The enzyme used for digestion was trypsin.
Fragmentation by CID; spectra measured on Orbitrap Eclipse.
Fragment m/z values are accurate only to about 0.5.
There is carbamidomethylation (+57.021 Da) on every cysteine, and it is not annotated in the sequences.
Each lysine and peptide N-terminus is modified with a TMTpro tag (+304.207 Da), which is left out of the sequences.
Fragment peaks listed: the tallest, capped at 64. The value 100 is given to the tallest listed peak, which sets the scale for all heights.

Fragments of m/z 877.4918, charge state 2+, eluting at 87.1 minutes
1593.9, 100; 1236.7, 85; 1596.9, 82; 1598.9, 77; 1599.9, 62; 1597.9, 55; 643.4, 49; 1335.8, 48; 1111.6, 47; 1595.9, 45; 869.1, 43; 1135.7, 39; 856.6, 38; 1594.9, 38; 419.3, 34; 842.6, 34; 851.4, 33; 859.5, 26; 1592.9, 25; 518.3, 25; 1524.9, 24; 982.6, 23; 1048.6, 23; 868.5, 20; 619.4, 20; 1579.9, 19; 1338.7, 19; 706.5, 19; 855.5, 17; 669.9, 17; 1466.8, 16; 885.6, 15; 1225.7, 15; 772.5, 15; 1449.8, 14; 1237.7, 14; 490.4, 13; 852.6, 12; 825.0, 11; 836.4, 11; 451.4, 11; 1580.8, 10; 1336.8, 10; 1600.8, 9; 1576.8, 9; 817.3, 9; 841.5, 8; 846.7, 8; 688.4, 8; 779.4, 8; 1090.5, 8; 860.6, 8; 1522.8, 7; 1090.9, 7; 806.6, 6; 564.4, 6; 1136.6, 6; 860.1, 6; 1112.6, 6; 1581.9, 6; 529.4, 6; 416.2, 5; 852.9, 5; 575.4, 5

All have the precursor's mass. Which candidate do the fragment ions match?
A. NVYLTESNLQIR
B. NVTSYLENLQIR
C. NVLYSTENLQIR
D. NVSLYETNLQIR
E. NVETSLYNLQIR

NVTSYLENLQIR (B). The number of matched b and y ions is 13 for A, 20 for B, 14 for C, 13 for D and 13 for E.

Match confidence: secure, 99%
Ions assigned:
| m/z | ion |
|---|---|
| 416.2 | y3 |
| 529.4 | y4 |
| 643.4 | y5 |
| 772.5 | y6 |
| 885.6 | y7 |
| 1048.6 | y8 |
| 1135.7 | y9 |
| 1236.7 | y10 |
| 1335.8 | y11 |
| 419.3 | b1 |
| 518.3 | b2 |
| 619.4 | b3 |
| 706.5 | b4 |
| 982.6 | b6 |
| 1111.6 | b7 |
| 1225.7 | b8 |
| 1338.7 | b9 |
| 1466.8 | b10 |
| 1579.9 | b11 |
| 688.4 | b4-H2O |
| 851.4 | b5-H2O |
| 1449.8 | b10-NH3 |
| 490.4 | a2 |
| 841.5 | a5 |
| 852.6 | b5-H2O isotope |
| 1112.6 | b7 isotope |
| 1136.6 | y9 isotope |
| 1237.7 | y10 isotope |
| 1336.8 | y11 isotope |
| 1580.8 | b11 isotope |